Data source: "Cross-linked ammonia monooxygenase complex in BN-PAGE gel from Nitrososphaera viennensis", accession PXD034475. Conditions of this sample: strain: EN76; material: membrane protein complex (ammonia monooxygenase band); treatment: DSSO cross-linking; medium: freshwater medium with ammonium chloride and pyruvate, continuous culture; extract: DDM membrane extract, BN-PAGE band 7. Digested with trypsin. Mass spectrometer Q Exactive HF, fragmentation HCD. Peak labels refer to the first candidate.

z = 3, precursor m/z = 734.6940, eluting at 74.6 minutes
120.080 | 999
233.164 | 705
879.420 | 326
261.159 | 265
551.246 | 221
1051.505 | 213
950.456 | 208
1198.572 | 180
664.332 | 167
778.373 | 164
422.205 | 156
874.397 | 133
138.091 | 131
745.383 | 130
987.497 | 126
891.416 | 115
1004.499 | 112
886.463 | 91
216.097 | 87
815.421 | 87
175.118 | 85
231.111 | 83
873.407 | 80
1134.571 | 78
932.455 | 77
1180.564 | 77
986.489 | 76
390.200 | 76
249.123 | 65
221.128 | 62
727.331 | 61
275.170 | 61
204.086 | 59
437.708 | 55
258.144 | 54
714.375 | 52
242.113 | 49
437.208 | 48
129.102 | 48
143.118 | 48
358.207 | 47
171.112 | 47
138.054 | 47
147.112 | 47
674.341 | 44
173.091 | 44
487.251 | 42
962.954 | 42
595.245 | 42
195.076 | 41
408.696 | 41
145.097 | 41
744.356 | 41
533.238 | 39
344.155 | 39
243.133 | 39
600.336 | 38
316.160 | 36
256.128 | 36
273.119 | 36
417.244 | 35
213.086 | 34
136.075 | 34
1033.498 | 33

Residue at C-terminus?
K, that is, lysine.

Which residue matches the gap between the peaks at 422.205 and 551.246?
The spacing comes out at 129.041. That corresponds to glutamate (E), residue mass 129.043.

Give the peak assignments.
mz,ion
147.11,y(1)+ +K
275.17,y(2)+ +Q
138.09,y(2)++
422.21,y(3)+ +M(ox)
551.25,y(4)+ +E
664.33,y(5)+ +I
778.37,y(6)+ +N
879.42,y(7)+ +T
950.46,y(8)+ +A
1051.51,y(9)+ +T
1198.57,y(10)+ +F
261.16,b(2)+ +FI
390.20,b(3)+ +E
891.42,b(9)+
1004.50,b(10)+ +I
129.10,y(1)-H2O+
258.14,y(2)-NH3+
358.21,y(3)-CH4SO+
487.25,y(4)-CH4SO+
533.24,y(4)-H2O+
600.34,y(5)-CH4SO+
714.38,y(6)-CH4SO+
815.42,y(7)-CH4SO+
886.46,y(8)-CH4SO+
932.46,y(8)-H2O+
1033.50,y(9)-H2O+
1134.57,y(10)-CH4SO+
1180.56,y(10)-H2O+
962.95,y(18)-NH3++
873.41,b(9)-H2O+
874.40,b(9)-NH3+
986.49,b(10)-H2O+
233.16,a(2)+
143.12,GI-CO internal
145.10,TA-CO internal
171.11,GI internal
173.09,TA internal
216.10,NT internal
221.13,FT-CO internal
231.11,FT-H2O internal
243.13,IE internal
249.12,FT internal
273.12,NTG internal
344.16,TGAN internal
120.08,immonium F

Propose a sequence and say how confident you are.
FIETGANTGIFTATNIEM(ox)QK (confidence 0.99)

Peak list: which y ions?
y1, y2, y3, y4, y5, y6, y7, y8, y9 and y10.

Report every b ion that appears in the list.
b2, b3, b9 and b10.

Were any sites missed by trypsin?
None.

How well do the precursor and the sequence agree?
Computed m/z 734.6964, giving -3.3 ppm error.